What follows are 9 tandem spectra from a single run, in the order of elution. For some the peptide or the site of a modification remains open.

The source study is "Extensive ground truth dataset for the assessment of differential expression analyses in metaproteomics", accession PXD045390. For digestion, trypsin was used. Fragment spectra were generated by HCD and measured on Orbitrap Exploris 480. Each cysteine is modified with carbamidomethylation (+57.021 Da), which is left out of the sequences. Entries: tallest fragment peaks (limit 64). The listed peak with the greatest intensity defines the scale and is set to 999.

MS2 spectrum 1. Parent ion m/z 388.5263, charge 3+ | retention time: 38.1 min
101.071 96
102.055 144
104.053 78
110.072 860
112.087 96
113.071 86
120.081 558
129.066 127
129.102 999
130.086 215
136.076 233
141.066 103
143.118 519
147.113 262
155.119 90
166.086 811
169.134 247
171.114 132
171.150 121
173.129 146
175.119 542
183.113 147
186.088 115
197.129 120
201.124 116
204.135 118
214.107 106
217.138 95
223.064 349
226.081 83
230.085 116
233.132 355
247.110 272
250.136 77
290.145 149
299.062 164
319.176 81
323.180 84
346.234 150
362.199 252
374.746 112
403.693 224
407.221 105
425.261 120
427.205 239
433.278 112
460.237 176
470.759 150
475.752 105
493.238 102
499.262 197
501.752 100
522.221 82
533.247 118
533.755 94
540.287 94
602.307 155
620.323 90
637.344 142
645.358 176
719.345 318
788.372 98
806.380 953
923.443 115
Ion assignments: nothing assigned
Top candidate: no peptide assigned

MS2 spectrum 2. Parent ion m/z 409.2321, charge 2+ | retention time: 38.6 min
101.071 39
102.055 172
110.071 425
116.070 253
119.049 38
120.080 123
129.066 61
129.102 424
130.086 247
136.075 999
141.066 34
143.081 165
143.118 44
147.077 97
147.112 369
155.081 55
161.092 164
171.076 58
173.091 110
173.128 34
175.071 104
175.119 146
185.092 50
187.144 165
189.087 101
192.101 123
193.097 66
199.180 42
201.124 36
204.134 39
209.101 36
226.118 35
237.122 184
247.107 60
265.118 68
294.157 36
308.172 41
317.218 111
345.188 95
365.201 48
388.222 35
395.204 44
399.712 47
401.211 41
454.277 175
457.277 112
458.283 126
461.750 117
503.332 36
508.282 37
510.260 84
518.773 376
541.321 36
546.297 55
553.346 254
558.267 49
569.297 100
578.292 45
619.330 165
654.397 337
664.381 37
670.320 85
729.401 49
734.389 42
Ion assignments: y1 147.112; y3 317.218; y4 454.277; y5 553.346; y6 654.397; b2 265.118; b5 558.267; y1-H2O 129.102; y1-NH3 130.086; b2-H2O 247.107; a2 237.122; internal-TV-CO 173.128; internal-TV 201.124; internal-VHG 294.157; internal-HGI 308.172; internal-TVHG 395.204; H immonium 110.071; Y immonium 136.075
Top candidate: YTVHGIK (prob. 0.99)

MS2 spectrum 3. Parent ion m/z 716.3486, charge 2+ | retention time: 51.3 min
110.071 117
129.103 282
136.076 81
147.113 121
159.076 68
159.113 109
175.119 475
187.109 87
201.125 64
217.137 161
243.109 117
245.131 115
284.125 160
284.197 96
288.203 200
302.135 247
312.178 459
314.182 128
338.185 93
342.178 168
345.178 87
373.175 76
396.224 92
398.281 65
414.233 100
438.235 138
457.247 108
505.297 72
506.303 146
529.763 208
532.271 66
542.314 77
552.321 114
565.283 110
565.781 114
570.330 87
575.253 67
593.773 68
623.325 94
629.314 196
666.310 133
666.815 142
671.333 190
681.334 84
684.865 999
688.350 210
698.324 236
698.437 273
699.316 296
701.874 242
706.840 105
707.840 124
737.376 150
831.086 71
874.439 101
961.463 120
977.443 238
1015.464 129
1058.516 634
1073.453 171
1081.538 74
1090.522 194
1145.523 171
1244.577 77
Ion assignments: y1 175.119; y2 338.185; y4 623.325; y5 737.376; y6 874.439; y7 961.463; y8 1058.516; y8²⁺ 529.763; y9²⁺ 565.283; y10 1244.577; y11²⁺ 666.310; b2 187.109; b3 302.135; b4 373.175; b3-H2O 284.125; a2 159.113; a4 345.178; prec-H2O²⁺ 706.840; H immonium 110.071; Y immonium 136.076; y9²⁺ 13C 565.781; y11²⁺ 13C 666.815
Top candidate: VSDAPSHNWVYR with an M+1 precursor (prob. 0.99)

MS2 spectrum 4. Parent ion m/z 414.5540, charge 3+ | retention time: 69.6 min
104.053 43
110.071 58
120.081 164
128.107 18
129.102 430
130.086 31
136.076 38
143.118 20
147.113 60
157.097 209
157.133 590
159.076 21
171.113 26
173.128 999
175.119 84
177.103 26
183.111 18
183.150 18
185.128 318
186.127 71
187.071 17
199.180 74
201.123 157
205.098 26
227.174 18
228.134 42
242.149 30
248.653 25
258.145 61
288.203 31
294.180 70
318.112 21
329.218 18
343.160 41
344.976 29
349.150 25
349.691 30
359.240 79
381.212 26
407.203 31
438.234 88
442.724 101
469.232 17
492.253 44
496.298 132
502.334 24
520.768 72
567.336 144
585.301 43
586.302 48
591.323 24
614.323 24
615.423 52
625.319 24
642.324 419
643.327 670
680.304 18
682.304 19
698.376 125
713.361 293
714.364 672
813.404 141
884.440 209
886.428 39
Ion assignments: y1 175.119; y2 288.203; y3 359.240; y4 496.298; y4²⁺ 248.653; y5 567.336; y6 698.376; y6²⁺ 349.691; y7 813.404; y7²⁺ 407.203; y8 884.440; y8²⁺ 442.724; y9²⁺ 492.253; y10²⁺ 520.768; b2 201.123; b3 258.145; b2-H2O 183.111; a2 173.128; internal-GVA 228.134; internal-ADM 318.112; internal-GVAD 343.160; M immonium 104.053; H immonium 110.071
Top candidate: SLGVADMAHAIR with an M+1 precursor (prob. 0.99)

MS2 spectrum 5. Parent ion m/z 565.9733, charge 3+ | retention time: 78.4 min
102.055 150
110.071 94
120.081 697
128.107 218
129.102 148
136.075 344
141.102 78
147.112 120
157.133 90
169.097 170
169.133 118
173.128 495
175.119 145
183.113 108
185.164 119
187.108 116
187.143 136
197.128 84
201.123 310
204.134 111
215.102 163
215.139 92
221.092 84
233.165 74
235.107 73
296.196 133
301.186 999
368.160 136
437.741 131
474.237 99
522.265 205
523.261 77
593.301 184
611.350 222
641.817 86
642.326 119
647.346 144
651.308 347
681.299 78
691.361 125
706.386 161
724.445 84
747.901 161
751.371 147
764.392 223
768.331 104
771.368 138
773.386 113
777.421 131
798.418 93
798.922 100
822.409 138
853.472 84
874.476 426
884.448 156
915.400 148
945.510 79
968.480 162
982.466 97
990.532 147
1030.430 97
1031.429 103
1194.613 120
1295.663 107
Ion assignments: y1 147.112; y2 204.134; y3 301.186; y6 611.350; y8 853.472; y9 990.532; y11²⁺ 641.817; y12²⁺ 691.361; y13²⁺ 747.901; y14²⁺ 798.418; b2 201.123; b11 1295.663; y1-H2O 129.102; y2-NH3 187.108; b2-H2O 183.113; b3-H2O 296.196; a2 173.128; E immonium 102.055; H immonium 110.071; Y immonium 136.075; y14²⁺ 13C 798.922
Top candidate: VTLVYEHELPNVPGK with an M+1 precursor (prob. 0.99)

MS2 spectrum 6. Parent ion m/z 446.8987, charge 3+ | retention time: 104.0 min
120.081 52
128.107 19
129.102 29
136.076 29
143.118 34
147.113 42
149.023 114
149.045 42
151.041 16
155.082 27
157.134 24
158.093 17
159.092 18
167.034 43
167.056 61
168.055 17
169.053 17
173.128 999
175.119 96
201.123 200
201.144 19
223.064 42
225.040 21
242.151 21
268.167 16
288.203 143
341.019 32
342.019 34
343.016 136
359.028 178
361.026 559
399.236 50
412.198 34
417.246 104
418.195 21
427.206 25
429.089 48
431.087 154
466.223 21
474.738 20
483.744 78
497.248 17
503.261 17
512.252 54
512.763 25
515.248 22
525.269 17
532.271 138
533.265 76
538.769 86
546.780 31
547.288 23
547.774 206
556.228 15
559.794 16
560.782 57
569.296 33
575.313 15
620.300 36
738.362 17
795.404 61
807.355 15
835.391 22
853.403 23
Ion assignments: y1 175.119; y2 288.203; y3 417.246; y4 556.228; y7 853.403; y7²⁺ 427.206; y8²⁺ 483.744; b2 201.123; y1-NH3 158.093; y3-H2O 399.236; y7-H2O 835.391; y7-H2O²⁺ 418.195; y8-H2O²⁺ 474.738; y9-H2O²⁺ 525.269; y10-H2O²⁺ 560.782; a2 173.128
Top candidate: SLATLPSLDELR + an aluminium ion in place of three protons (+23.958 Da) (site open) (prob. 0.90)

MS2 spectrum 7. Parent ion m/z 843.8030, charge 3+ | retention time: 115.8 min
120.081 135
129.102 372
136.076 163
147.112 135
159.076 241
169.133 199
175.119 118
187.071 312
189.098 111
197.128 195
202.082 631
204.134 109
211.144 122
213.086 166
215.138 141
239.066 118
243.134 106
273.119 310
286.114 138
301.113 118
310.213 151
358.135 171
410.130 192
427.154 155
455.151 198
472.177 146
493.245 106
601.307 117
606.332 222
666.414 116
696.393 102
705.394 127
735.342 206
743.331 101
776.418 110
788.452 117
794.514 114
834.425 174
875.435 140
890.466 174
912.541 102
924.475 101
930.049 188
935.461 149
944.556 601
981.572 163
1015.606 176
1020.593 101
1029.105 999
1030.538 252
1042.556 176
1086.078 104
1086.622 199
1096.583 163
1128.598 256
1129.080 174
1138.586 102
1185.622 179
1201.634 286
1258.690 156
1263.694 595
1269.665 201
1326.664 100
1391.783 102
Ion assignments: y1 147.112; y9 981.572; y12 1263.694; y13 1391.783; y13²⁺ 696.393; y15²⁺ 788.452; y18²⁺ 930.049; y20²⁺ 1029.105; b2 187.071; b3 301.113; b4 358.135; b5 472.177; y1-H2O 129.102; y20-NH3²⁺ 1020.593; b5-NH3 455.151; b10-H2O 935.461; a2 159.076; a3 273.119; internal-NGN 286.114; Y immonium 136.076
Top candidate: DANGNPTGLLLAKPNAGILYSTLSK with an M+1 precursor (prob. 0.90)

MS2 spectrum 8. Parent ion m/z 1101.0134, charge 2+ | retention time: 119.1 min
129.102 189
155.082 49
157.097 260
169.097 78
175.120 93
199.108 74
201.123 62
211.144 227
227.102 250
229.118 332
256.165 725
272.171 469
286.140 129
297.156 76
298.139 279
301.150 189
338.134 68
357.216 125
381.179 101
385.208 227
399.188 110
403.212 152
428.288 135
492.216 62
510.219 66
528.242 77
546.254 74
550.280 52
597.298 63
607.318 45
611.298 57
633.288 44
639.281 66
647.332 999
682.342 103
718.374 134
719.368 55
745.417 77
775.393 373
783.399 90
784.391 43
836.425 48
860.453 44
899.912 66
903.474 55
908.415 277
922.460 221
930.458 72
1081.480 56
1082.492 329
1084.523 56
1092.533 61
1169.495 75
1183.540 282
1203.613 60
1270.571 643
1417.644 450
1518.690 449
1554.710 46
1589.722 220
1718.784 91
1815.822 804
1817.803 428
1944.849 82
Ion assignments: y1 175.120; y2 272.171; y3 403.212; y4 550.280; y5 647.332; y6 718.374; y7 775.393; y8 922.460; y9 1082.492; y10 1183.540; y11 1270.571; y12 1417.644; y13 1518.690; y14 1589.722; y15 1718.784; y16 1815.822; y16²⁺ 908.415; y17 1944.849; b2 157.097; b3 256.165; b4 385.208; b6 611.298; b7 682.342; b8 783.399; b9 930.458; y16-NH3²⁺ 899.912; a2 129.102; a4 357.216; internal-AP 169.097; internal-EP-CO 199.108; internal-VE-CO 201.123; internal-EP 227.102; internal-VE 229.118; internal-PEA 298.139; internal-PEAT 399.188; internal-PEATF 546.254; internal-PEATFS 633.288
Top candidate: GVVEPEATFSTCFGAPFMPR with an M+1 precursor (prob. 0.99)

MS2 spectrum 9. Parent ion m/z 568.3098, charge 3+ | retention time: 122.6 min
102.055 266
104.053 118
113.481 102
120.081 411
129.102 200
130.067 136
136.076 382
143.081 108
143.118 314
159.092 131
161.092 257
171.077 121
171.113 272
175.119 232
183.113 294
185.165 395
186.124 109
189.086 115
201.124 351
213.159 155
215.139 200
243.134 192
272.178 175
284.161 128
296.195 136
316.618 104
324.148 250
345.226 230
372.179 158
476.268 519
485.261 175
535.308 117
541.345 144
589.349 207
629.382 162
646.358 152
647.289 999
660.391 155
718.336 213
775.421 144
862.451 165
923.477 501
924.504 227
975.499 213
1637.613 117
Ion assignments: y1 175.119; y3 345.226; y4 476.268; y5 589.349; y6 660.391; y7 775.421; y8 862.451; b2 243.134; b3 372.179; b4 485.261; a2 215.139; E immonium 102.055; M immonium 104.053
Top candidate: IEEIIELSDALMVAR with an M+1 precursor (prob. 0.99)